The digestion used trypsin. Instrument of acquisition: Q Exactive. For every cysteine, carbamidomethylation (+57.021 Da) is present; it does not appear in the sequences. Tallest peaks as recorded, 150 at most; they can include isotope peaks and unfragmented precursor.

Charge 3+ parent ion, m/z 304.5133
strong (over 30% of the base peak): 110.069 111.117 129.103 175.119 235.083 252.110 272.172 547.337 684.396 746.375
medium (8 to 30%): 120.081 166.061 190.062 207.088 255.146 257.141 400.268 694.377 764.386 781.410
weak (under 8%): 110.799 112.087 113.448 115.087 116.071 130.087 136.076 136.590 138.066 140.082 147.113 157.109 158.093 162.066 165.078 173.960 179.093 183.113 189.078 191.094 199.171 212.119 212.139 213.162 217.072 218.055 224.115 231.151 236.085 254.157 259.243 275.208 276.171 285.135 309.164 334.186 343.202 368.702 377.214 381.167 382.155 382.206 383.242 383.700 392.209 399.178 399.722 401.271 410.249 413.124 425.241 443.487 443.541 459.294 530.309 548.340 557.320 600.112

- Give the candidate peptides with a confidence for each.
  * INHFKPR [99%]

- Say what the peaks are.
  110.07 imm. H, 112.09 imm. R-17, 120.08 imm. F, 136.59 y2^2+, 157.11 y1-18, 158.09 y1-17, 175.12 y1, 224.12 NH-28 internal, 252.11 NH internal, 255.15 y2-17, 257.14 HF-28 internal, 272.17 y2, 276.17 FK internal, 285.14 HF internal, 334.19 y5-17^2+, 383.24 y3-17, 399.18 NHF internal, 399.72 y6^2+, 400.27 y3, 401.27 y3 M+1, 530.31 y4-17, 547.34 y4, 548.34 y4 M+1, 684.40 y5, 781.41 y6-17

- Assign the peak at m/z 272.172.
  mz=272.172; ion=y2; description=the last 2 residues (PR), charge 1+

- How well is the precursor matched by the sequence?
  The computed m/z is 304.5118; the error is therefore +4.8 ppm.

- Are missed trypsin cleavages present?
  No.

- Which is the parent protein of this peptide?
  MinD/ParA family protein (FUT82_06140, A0A0B7GVC9, Treponema phagedenis), residues 214 to 220.